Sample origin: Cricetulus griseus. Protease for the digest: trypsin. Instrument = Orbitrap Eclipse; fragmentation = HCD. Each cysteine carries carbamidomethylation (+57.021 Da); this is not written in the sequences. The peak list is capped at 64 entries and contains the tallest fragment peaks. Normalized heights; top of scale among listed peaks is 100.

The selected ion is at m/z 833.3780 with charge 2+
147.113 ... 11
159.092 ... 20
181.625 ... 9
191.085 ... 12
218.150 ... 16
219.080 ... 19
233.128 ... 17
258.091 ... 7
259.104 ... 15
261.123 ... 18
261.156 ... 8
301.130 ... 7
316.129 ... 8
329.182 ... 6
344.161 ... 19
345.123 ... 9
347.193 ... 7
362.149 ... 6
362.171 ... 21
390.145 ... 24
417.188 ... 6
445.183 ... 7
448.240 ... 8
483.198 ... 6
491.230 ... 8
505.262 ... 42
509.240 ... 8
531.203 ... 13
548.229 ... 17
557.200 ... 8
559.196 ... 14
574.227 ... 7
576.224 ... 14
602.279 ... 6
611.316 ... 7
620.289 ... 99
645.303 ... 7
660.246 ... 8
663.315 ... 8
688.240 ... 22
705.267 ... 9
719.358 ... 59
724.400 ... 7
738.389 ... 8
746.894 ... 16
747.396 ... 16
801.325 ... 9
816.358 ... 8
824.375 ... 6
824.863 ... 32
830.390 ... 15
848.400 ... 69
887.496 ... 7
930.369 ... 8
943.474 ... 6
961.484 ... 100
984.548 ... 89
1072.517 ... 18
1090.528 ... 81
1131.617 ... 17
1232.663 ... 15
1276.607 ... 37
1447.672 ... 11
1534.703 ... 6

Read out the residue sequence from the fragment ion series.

The precursor m/z of 833.3780 at charge 2+ translates to a neutral mass of 1664.741 Da.

The y ions, taken from the C-terminus, build up from water plus a proton (19.018):
y1 147.113: +128.095 = K
y2 218.150: +71.037 = A
y3 347.193: +129.043 = E
y4 448.240: +101.047 = T
y5 505.262: +57.022 = G
y6 620.289: +115.027 = tentatively D
y7 719.358: +99.069 = V
y8 848.400: +129.042 = E
y9 961.484: +113.084 = L/I
y10 1090.528: +129.044 = E
y11 1276.607: +186.079 = W
y13 1447.672: +171.065 = tentatively G + N, order unknown
y14 1534.703: +87.031 = S
Subtract the last y ion from the whole peptide (MH+): 131.05 = M

From the N-terminus, the b series, with one proton (1.007) as its origin:
b2 219.080: +218.073 = tentatively A + M(+15.99), or M + S, order unknown
b4 390.145: +171.065 = tentatively G + N, order unknown
b5 576.224: +186.079 = W
b6 705.267: +129.043 = E

These singly charged ions give only part of the sequence: MS<gap 171.065>WELEV<gap 115.027>GTEAK. L = Leu or Ile.

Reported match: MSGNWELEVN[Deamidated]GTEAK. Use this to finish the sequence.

The gap of 171.065 is GN, calculated 171.064.
The gap of 115.027 is N[Deamidated], calculated 115.027.
The whole peptide comes to 1664.735 Da, against 1664.741 measured.

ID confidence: high, 99%
What each peak is: 147.113 [y(1)]; 218.150 [y(2)]; 347.193 [y(3)]; 448.240 [y(4)]; 505.262 [y(5)]; 620.289 [y(6)]; 719.358 [y(7)]; 848.400 [y(8)]; 961.484 [y(9)]; 1090.528 [y(10)]; 1276.607 [y(11)]; 1447.672 [y(13)]; 1534.703 [y(14)]; 219.080 [b(2)]; 390.145 [b(4)]; 576.224 [b(5)]; 705.267 [b(6)]; 329.182 [y(3)-H2O]; 602.279 [y(6)-H2O]; 830.390 [y(8)-H2O]; 943.474 [y(9)-H2O]; 1072.517 [y(10)-H2O]; 258.091 [b(3)-H2O]; 559.196 [b(5)-NH3]; 688.240 [b(6)-NH3]; 801.325 [b(7)-NH3]; 930.369 [b(8)-NH3]; 191.085 [a(2)]; 362.149 [a(4)]; 548.229 [a(5)]; 824.375 [precursor-H2O++]; 824.863 [precursor-NH3++]; 259.104 [SGN internal]; 301.130 [NW internal]; 316.129 [WE internal]; 445.183 [SGNW internal]; 159.092 [imm W]